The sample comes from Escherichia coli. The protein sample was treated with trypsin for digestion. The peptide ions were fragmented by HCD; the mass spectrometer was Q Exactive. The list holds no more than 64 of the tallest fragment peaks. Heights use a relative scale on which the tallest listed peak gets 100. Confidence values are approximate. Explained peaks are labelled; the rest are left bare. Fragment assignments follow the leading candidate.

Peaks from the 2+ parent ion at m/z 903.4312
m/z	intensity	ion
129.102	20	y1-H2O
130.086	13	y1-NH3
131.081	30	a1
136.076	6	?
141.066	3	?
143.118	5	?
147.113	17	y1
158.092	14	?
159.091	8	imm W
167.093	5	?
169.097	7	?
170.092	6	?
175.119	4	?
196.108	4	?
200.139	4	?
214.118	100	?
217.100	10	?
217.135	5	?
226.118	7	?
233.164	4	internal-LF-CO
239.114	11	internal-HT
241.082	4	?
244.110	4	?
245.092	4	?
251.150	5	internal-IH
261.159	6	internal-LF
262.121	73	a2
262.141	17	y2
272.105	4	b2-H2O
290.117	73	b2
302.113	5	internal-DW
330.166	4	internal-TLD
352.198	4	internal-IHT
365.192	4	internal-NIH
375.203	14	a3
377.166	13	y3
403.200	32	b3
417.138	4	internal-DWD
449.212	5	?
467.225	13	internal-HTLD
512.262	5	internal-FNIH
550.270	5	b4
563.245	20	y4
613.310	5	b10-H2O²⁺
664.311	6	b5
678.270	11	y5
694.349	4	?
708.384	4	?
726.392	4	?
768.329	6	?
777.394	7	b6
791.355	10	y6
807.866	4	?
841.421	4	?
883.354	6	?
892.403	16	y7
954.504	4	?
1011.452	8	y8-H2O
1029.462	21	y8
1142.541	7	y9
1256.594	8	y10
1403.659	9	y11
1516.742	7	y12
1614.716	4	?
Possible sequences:
1. (+57.02)-TMLFNIHTLDWDDK, fair